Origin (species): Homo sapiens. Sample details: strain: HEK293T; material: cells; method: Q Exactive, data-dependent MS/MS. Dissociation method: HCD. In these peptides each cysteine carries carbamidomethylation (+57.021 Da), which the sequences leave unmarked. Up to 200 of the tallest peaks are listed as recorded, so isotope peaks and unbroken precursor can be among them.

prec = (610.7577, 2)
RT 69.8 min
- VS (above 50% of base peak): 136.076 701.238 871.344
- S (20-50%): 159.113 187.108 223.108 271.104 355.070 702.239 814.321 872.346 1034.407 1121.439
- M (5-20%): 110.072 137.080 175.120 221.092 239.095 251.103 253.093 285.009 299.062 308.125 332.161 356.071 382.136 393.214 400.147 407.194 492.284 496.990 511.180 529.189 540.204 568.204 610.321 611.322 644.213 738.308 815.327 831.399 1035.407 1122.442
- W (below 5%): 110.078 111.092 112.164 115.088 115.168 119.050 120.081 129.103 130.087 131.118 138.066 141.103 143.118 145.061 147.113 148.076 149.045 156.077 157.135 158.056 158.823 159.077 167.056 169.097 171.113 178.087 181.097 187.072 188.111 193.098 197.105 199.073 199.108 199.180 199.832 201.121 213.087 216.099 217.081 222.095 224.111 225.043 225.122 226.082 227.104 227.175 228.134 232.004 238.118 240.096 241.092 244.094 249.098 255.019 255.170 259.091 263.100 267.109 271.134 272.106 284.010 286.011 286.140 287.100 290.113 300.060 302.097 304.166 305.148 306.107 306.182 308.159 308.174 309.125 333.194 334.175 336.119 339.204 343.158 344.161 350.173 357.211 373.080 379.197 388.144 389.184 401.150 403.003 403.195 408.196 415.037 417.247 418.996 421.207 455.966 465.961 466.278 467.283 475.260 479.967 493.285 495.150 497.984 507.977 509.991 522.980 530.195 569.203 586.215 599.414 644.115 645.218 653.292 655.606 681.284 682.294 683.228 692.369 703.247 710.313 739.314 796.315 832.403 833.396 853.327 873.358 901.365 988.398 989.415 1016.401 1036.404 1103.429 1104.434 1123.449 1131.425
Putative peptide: VSYGIGDEEHD
Confidence: 0.99
Could also be: -
PTMs: none | Elemental formula: C51H73N13O22 | Precursor mass error: +1.3 ppm | Share of listed intensity explained: 70% | Cleavages seen: 9 of 10 | Neutral mass: 1219.501 Da
Fragment ions: [(136.076, "imm Y"), (701.238, "y6"), (871.344, "y8"), (271.104, "y2"), (159.113, "a2"), (1034.407, "y9"), (187.108, "b2"), (872.346, "y8 isotope"), (1121.439, "y10"), (702.239, "y6 isotope"), (223.108, "SY-CO internal"), (814.321, "y7"), (308.125, "SYG internal"), (110.072, "imm H"), (1035.407, "y9 isotope"), (529.189, "y4"), (1122.442, "y10 isotope"), (221.092, "YG internal"), (400.147, "y3"), (644.213, "y5"), (407.194, "b4"), (332.161, "b3-H2O"), (251.103, "SY internal"), (382.136, "y3-H2O"), (137.080, "imm Y isotope"), (511.180, "y4-H2O"), (815.327, "y7 isotope"), (253.093, "y2-H2O"), (683.228, "y6-H2O"), (143.118, "GI-CO internal"), (272.106, "y2 isotope"), (267.109, "EH internal"), (171.113, "GI internal"), (193.098, "YG-CO internal"), (1103.429, "y10-H2O"), (249.098, "EH-H2O internal"), (421.207, "SYGI internal"), (169.097, "b2-H2O"), (853.327, "y8-H2O"), (389.184, "b4-H2O"), (645.218, "y5 isotope"), (530.195, "y4 isotope"), (1016.401, "y9-H2O"), (309.125, "SYG internal isotope"), (224.111, "SY-CO internal isotope"), (401.150, "y3 isotope"), (1123.449, "y10 2nd isotope"), (188.111, "b2 isotope"), (379.197, "a4"), (1104.434, "y10-H2O isotope"), (302.097, "GDE internal"), (334.175, "YGI internal"), (408.196, "b4 isotope"), (1036.404, "y9 2nd isotope"), (796.315, "y7-H2O"), (259.091, "EE internal"), (222.095, "YG internal isotope"), (703.247, "y6 2nd isotope"), (290.113, "SYG-H2O internal"), (286.140, "IGD internal"), (350.173, "b3"), (228.134, "GIG internal")]